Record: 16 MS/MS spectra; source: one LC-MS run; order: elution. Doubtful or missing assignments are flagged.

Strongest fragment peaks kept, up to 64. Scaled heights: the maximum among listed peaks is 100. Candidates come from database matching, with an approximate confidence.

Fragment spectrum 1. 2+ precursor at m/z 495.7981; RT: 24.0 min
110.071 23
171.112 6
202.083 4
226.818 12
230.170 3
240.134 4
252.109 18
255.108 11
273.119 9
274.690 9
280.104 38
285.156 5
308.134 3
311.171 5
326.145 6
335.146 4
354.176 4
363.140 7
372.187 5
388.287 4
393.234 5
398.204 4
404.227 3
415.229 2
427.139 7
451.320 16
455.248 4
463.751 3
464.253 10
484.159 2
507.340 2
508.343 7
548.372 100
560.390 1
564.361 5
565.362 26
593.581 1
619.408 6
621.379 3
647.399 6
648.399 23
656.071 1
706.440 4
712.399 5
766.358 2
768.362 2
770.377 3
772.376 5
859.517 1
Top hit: VANSAPK(tmtpro) - 98%
Mass error: -1.4 ppm; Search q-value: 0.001; Organism: Bdellovibrio bacteriovorus
Peak identities: 451.320 is y1, 548.372 is y2, 619.408 is y3, 706.440 is y4, 171.112 is b2, 285.156 is b3, 372.187 is b4, 354.176 is b4-H2O, 255.108 is internal-ANS-H2O, 273.119 is internal-ANS

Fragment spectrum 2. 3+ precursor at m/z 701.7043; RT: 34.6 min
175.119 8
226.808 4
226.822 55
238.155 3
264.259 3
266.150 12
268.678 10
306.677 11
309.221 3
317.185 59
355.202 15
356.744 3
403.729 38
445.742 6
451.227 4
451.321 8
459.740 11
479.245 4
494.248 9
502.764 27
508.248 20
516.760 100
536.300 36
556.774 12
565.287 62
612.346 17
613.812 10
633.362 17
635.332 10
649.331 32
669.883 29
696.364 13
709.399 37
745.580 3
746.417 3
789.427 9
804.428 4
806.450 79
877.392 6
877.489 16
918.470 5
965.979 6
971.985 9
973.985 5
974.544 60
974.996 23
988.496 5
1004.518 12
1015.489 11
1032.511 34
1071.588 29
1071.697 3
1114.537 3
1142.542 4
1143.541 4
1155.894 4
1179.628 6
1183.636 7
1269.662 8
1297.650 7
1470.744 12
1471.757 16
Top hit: (tmtpro)-RGN(deam)GNNNPPAPPPPGSVR - 98%
Mass error: -1.5 ppm; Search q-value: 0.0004; Organism: Bdellovibrio bacteriovorus
Peak identities: 175.119 is y1, 612.346 is y6, 306.677 is y6^2+, 709.399 is y7, 355.202 is y7^2+, 806.450 is y8, 403.729 is y8^2+, 877.489 is y9, 974.544 is y10, 1071.588 is y11, 536.300 is y11^2+, 1470.744 is y15, 633.362 is b3, 317.185 is b3^2+, 804.428 is b5, 918.470 is b6, 459.740 is b6^2+, 1032.511 is b7, 516.760 is b7^2+, 565.287 is b8^2+, 613.812 is b9^2+, 1297.650 is b10, 649.331 is b10^2+, 789.427 is y8-NH3, 451.227 is b6-NH3^2+, 1015.489 is b7-NH3, 508.248 is b7-NH3^2+, 556.774 is b8-NH3^2+, 1004.518 is a7, 1269.662 is a10, 266.150 is internal-PPA, 1471.757 is y15 iso1

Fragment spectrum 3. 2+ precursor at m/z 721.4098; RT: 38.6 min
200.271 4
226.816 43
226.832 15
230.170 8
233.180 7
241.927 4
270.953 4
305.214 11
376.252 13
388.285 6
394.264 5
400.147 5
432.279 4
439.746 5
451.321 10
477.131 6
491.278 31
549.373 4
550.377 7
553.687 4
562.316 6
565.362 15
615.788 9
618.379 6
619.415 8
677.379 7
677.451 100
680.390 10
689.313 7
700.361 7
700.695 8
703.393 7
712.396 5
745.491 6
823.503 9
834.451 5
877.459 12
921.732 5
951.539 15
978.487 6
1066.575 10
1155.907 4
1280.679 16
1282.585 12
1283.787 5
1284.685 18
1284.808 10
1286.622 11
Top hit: (tmtpro)-AN(deam)ATVDNK(tmtpro) - 99%
Mass error: -1.3 ppm; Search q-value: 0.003; Organism: Bdellovibrio bacteriovorus
Peak identities: 451.321 is y1, 565.362 is y2, 680.390 is y3, 951.539 is y6, 1066.575 is y7, 376.252 is b1, 491.278 is b2, 562.316 is b3, 877.459 is b6, 305.214 is tag ion

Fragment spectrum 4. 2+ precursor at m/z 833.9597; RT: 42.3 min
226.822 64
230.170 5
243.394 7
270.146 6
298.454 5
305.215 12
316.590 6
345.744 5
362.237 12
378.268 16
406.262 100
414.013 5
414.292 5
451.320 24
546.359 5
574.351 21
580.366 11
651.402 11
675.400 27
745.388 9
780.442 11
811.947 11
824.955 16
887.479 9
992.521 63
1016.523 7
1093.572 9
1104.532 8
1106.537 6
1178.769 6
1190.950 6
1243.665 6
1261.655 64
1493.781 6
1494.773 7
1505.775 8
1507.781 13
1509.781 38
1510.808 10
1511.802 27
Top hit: (tmtpro)-TPATPDQ(deam)AEK(tmtpro) - 99%
Mass error: -1.3 ppm; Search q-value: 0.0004
Peak identities: 451.320 is y1, 580.366 is y2, 651.402 is y3, 780.442 is y4, 992.521 is y6, 1093.572 is y7, 1261.655 is y9, 406.262 is b1, 574.351 is b3, 675.400 is b4, 887.479 is b6, 1016.523 is b7, 378.268 is a1, 546.359 is a3, 824.955 is precursor-H2O^2+, 270.146 is internal-PAT, 305.215 is tag ion

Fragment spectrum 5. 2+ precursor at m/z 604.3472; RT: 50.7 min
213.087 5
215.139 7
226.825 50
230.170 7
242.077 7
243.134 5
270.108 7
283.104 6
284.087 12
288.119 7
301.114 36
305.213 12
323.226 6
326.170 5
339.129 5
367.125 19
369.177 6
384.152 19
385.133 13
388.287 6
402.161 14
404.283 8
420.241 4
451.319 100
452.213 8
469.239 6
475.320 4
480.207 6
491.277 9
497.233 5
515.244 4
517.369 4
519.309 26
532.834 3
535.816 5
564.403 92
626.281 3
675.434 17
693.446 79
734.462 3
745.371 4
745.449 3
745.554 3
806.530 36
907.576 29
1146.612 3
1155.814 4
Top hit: NGETLELK(tmtpro) - 99%
Mass error: +1.5 ppm; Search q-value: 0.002; Organism: Bdellovibrio bacteriovorus
Peak identities: 451.319 is y1, 564.403 is y2, 693.446 is y3, 806.530 is y4, 907.576 is y5, 301.114 is b3, 402.161 is b4, 515.244 is b5, 675.434 is y3-H2O, 283.104 is b3-H2O, 284.087 is b3-NH3, 384.152 is b4-H2O, 385.133 is b4-NH3, 497.233 is b5-H2O, 626.281 is b6-H2O, 215.139 is internal-TL, 243.134 is internal-LE, 270.108 is internal-GET-H2O, 288.119 is internal-GET, 305.213 is tag ion

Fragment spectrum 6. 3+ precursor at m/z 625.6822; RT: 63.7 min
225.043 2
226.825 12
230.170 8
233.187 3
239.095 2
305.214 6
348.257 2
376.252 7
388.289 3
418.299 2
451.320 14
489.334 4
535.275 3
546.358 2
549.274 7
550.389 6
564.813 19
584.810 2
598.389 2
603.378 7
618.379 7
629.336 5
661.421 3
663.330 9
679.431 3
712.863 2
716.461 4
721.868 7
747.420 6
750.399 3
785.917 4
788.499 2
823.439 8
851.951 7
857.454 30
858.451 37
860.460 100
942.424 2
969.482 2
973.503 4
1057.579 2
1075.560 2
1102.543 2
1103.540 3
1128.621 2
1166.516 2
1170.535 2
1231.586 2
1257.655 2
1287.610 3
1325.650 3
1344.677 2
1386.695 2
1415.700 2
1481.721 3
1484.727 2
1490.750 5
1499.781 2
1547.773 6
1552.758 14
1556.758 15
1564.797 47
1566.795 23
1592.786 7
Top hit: (tmtpro)-ALEEAGAEVEVK(tmtpro) with a sodium ion in place of a proton (+21.982 Da) (unlocalised) - 90%
Peak identities: 451.320 is y1, 550.389 is y2, 679.431 is y3, 1057.579 is y7, 1128.621 is y8, 564.813 is y8^2+, 1257.655 is y9, 629.336 is y9^2+, 1386.695 is y10, 1499.781 is y11, 750.399 is y11^2+, 376.252 is b1, 489.334 is b2, 618.379 is b3, 747.420 is b4, 1325.650 is b10, 661.421 is y3-H2O, 348.257 is a1, 305.214 is tag ion

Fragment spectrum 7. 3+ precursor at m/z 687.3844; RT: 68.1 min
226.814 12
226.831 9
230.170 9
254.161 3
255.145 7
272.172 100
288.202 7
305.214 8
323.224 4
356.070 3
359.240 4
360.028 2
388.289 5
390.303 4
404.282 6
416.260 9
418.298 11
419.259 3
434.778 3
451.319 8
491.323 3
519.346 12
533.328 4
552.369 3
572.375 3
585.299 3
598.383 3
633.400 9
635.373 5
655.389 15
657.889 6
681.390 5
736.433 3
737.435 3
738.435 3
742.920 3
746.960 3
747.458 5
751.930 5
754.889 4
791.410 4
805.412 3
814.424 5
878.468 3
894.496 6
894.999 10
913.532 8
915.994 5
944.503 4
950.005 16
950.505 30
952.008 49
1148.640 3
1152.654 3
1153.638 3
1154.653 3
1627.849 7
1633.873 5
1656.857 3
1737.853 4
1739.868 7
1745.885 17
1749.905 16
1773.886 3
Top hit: (tmtpro)-VEEETALAPIETK(tmtpro) with a sodium ion in place of a proton (+21.982 Da) (unlocalised) - 40%
Peak identities: 451.319 is y1, 552.369 is y2, 913.532 is y5, 635.373 is y9^2+, 1656.857 is y12, 404.282 is b1, 533.328 is b2, 791.410 is b4, 681.390 is precursor-H2O^3+, 305.214 is tag ion

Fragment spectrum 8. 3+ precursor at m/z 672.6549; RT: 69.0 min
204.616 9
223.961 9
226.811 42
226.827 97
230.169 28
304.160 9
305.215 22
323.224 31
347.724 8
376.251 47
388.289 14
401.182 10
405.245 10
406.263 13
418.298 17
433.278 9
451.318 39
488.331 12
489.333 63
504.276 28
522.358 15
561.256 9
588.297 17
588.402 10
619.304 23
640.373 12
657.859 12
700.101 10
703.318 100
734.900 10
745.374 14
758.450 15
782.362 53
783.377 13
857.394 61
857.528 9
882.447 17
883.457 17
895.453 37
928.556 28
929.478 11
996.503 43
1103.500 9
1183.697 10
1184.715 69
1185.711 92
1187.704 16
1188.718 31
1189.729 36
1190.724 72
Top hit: (tmtpro)-D(-h2o)GEDPGYTLYDLSER - 55%; else (tmtpro)-DGE(-h2o)DPGYTLYDLSER - 30%
Peak identities, assuming the first: 304.160 is y2, 504.276 is y4, 619.304 is y5, 782.362 is y6, 895.453 is y7, 996.503 is y8, 588.297 is b3, 703.318 is b4, 857.394 is b6, 1103.500 is b8-H2O, 305.215 is tag ion

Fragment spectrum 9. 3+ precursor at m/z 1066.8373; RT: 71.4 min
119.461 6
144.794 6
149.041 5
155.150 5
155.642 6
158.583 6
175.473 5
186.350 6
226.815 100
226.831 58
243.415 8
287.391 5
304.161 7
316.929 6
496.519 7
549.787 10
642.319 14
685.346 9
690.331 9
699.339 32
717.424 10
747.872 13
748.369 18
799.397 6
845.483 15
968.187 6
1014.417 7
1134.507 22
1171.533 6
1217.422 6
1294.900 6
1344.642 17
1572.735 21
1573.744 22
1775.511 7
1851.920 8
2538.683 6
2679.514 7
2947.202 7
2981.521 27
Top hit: (tmtpro)-QANVQHDADNPMPMPIPEGAFAEEER isolated at M+1 - 90%
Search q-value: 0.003
Peak identities: 304.161 is y2, 1134.507 is y10, 1344.642 is y12, 1572.735 is y14, 717.424 is b4, 845.483 is b5, 642.319 is b9^2+, 699.339 is b10^2+, 747.872 is b11^2+, 690.331 is b10-H2O^2+, 748.369 is b11^2+ iso1, 1573.744 is y14 iso1

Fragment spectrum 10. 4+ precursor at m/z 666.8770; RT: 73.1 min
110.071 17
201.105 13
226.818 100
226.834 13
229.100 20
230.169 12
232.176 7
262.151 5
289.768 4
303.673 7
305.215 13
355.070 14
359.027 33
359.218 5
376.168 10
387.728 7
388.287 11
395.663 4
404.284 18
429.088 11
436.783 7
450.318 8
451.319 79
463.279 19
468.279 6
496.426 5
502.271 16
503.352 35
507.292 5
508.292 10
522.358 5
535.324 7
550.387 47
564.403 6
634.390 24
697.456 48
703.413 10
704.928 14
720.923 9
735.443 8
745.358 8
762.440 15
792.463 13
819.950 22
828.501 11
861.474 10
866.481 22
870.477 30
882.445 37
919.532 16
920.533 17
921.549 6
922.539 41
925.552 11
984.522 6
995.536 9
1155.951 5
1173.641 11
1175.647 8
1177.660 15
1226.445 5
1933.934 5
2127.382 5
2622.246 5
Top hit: (tmtpro)-VVMTGPSK(tmtpro)DN(deam)TPMFVK(tmtpro) - 98%
Mass error: -2.2 ppm; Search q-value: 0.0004
Peak identities: 451.319 is y1, 550.387 is y2, 697.456 is y3, 828.501 is y4, 925.552 is y5, 463.279 is y5^2+, 404.284 is b1, 503.352 is b2, 634.390 is b3, 735.443 is b4, 792.463 is b5, 704.928 is b8^2+, 762.440 is b9^2+, 819.950 is b10^2+, 870.477 is b11^2+, 984.522 is b13^2+, 861.474 is b11-H2O^2+, 201.105 is internal-PM-CO, 229.100 is internal-PM, 376.168 is internal-PMF, 305.215 is tag ion

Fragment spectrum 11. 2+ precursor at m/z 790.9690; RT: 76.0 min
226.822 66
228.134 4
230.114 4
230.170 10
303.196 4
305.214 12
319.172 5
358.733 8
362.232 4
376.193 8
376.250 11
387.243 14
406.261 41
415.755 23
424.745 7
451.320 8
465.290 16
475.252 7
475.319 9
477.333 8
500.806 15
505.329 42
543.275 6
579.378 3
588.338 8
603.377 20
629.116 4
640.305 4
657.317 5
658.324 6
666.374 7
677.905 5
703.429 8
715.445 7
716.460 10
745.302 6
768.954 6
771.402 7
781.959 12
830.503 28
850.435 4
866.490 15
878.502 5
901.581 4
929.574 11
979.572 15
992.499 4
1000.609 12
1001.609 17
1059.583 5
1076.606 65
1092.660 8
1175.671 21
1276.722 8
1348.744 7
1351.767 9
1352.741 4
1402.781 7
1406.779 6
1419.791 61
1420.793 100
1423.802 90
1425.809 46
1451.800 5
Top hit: none found

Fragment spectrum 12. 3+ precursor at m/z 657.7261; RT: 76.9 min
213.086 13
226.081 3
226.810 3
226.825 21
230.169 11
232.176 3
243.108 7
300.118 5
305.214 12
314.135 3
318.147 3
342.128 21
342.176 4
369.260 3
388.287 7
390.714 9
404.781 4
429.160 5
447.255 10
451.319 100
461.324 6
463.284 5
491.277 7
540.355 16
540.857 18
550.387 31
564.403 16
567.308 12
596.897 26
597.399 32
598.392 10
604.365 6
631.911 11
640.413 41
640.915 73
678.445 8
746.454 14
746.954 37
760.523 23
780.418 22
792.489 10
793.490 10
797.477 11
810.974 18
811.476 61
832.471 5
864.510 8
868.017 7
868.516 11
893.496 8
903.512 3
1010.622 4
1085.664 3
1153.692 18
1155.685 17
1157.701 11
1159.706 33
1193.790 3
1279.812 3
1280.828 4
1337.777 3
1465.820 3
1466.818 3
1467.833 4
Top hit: (tmtpro)-GTPYGLM(ox)AVPVIK(tmtpro) isolated at M+1 - 99%
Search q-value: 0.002
Peak identities: 451.319 is y1, 564.403 is y2, 760.523 is y4, 463.284 is b2, 780.418 is b5, 893.496 is b6, 305.214 is tag ion

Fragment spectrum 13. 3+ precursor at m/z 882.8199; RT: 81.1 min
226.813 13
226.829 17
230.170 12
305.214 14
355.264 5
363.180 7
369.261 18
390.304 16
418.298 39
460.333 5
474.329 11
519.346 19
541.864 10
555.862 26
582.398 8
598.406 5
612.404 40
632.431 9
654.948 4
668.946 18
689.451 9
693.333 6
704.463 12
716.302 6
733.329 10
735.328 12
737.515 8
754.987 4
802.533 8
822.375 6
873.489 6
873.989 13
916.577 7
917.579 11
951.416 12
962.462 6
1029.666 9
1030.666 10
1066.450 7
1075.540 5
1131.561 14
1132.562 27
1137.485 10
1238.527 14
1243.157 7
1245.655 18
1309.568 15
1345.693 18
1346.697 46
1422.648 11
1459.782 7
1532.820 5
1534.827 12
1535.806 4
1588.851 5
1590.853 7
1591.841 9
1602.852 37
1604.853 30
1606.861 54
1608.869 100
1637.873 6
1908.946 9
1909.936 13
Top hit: (tmtpro)-K(tmtpro)PLYILATADEETSMAGAR isolated at M+1 - 99%
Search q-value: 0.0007
Peak identities: 693.333 is y7, 822.375 is y8, 951.416 is y9, 1066.450 is y10, 1137.485 is y11, 1238.527 is y12, 1309.568 is y13, 1422.648 is y14, 1908.946 is y18, 737.515 is b1, 369.261 is b1^2+, 474.329 is b3^2+, 555.862 is b4^2+, 612.404 is b5^2+, 668.946 is b6^2+, 704.463 is b7^2+, 754.987 is b8^2+, 305.214 is tag ion, 1909.936 is y18 iso1

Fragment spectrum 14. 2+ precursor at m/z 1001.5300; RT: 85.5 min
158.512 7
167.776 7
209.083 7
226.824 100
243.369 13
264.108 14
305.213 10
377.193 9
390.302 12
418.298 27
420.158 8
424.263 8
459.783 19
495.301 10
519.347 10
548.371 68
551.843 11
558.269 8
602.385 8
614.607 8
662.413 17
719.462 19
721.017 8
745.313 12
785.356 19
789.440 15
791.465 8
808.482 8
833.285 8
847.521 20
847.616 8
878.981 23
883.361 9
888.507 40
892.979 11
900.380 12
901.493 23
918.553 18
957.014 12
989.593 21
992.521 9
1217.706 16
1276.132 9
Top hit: (tmtpro)-ITTVQAAIDYIN(-nh3)GHQA - 40%; else (tmtpro)-ITTVQAAIDYINGHQ(-nh3)A - 30%
Peak identities, assuming the first: 785.356 is y7, 900.380 is y8, 418.298 is b1, 519.347 is b2, 719.462 is b4, 847.521 is b5, 918.553 is b6, 989.593 is b7, 1217.706 is b9, 892.979 is b14^2+, 957.014 is b15^2+, 883.361 is y8-NH3, 602.385 is b3-H2O, 390.302 is a1, 992.521 is precursor-H2O^2+, 305.213 is tag ion

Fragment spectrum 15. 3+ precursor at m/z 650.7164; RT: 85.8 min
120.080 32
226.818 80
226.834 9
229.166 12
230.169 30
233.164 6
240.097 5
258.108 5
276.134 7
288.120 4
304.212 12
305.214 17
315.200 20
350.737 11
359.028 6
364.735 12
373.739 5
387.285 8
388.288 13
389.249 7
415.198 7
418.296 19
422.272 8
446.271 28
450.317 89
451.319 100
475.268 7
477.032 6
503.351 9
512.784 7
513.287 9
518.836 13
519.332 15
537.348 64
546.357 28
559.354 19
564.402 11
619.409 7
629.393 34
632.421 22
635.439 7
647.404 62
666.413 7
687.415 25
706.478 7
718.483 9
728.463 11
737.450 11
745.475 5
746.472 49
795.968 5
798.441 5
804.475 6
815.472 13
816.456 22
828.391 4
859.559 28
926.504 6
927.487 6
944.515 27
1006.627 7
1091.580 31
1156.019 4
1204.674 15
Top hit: (tmtpro)-LQTVLFQ(deam)QQLGTLR - 50%; else (tmtpro)-LQTVLFQQ(deam)QLGTLR - 50%
Peak identities, assuming the first: 389.249 is y3, 446.271 is y4, 559.354 is y5, 687.415 is y6, 815.472 is y7, 944.515 is y8, 1091.580 is y9, 1204.674 is y10, 418.296 is b1, 546.357 is b2, 647.404 is b3, 746.472 is b4, 859.559 is b5, 1006.627 is b6, 798.441 is y7-NH3, 926.504 is y8-H2O, 927.487 is y8-NH3, 629.393 is b3-H2O, 728.463 is b4-H2O, 619.409 is a3, 718.483 is a4, 120.080 is imm(F), 305.214 is tag ion

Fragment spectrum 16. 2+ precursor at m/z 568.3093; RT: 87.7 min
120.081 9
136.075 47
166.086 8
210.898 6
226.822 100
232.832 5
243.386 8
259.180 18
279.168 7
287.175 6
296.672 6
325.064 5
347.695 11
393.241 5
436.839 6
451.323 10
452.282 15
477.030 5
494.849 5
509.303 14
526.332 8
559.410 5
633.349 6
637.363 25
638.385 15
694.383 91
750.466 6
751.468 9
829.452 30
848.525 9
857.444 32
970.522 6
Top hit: (tmtpro)-FGQGYLF - 99%
Mass error: +0.5 ppm; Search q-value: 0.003; Organism: Bdellovibrio bacteriovorus; Peptide ends: one end was not made by the enzyme
Peak identities: 166.086 is y1, 279.168 is y2, 452.282 is b1, 509.303 is b2, 637.363 is b3, 694.383 is b4, 857.444 is b5, 970.522 is b6, 829.452 is a5, 120.081 is imm(F), 136.075 is imm(Y)

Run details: Protease for the digest: trypsin. Note that the instrument was Orbitrap Fusion Lumos.